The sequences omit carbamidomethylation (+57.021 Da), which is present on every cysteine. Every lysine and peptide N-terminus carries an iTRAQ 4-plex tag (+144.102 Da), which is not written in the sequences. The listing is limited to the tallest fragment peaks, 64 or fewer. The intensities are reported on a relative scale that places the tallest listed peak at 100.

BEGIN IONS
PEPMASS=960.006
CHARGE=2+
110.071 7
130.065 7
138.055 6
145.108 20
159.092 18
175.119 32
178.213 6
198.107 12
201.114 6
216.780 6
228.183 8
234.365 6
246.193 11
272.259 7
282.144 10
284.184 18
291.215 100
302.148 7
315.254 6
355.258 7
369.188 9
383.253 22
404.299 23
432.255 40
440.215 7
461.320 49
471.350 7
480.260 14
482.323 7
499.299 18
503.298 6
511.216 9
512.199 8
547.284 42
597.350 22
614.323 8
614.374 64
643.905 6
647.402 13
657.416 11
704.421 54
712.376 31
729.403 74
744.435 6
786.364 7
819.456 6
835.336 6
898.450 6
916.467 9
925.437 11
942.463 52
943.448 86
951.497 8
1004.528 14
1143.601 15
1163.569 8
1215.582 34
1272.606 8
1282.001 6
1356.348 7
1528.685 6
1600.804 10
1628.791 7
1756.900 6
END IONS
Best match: RVVDDWANDGWGLK
Chance of being right: 99%
Molecular formula: C81[13C]6H131N23[15N]2O24; Calculated monoisotopic mass: 1917.9941 Da; Matched intensity: 52%; Cleavages seen: 9 of 13; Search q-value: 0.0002; Species: Mus musculus; Precursor neutral mass: 1917.997 Da
Marked peaks: 145.108 (intact tag), 159.092 (immonium W), 291.215 (y1), 383.253 (b2-17), 404.299 (y2), 461.320 (y3), 471.350 (a3), 482.323 (b3-17), 597.350 (b4-17), 614.374 (b4), 647.402 (y4), 704.421 (y5), 712.376 (b5-17), 729.403 (b5), 819.456 (y6), 898.450 (b6-17), 916.467 (y7-17), 951.497 (precursor-17(2+)), 1004.528 (y8), 1215.582 (b9), 1272.606 (b10), 1600.804 (a13), 1628.791 (b13)

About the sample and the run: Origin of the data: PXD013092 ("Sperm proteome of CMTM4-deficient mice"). Source organism: Mus musculus. The sample: material: sperm; itraq mix: Cmtm4 knockout and wild type. The digestion used trypsin. The mass spectrometer used for acquisition was Q Exactive.